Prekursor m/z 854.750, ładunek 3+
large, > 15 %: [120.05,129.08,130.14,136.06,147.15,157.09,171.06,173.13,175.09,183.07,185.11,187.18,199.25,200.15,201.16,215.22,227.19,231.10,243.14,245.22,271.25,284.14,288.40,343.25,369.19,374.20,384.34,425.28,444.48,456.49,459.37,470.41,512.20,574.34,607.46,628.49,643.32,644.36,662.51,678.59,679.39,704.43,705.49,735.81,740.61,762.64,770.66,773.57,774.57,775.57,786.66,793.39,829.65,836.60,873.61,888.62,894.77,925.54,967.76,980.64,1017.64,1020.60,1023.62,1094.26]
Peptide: TTDVTGSIELPEGIEM[Oxidation]VMPGDNIK (very high, 98%)
Molecular formula: C108H180N26O41S2; Monoisotopic mass: 2561.2241 Da; Intensity explained: 30%; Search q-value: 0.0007; Neutral mass: 2561.228 Da; Stretches of unproven order: T1-S7, E9-L10, P11-E15, P19-G20, N22-I23
Peak assignments: 643.32 = y6, 774.57 = y7, 129.08 = y1-H2O, 175.09 = a2, 185.11 = b2-H2O, 773.57 = y14^2+, 147.15 = y1, 1020.60 = y9, 374.20 = y3, 662.51 = b7, 836.60 = b16-H2O^2+, 1017.64 = b10, 245.22 = y4^2+, 894.77 = y16^2+, 873.61 = y8

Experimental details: Derived from Buchnera aphidicola str. APS (Acyrthosiphon pisum). Sample conditions: strain: APS (symbiont of Acyrthosiphon pisum); material: Buchnera cells isolated from pea aphids; host: Acyrthosiphon pisum line LSR1, 4th instar. Enzyme: trypsin. Note that the instrument was Orbitrap Fusion. Fragment masses are of low resolution, good to about 0.5 m/z.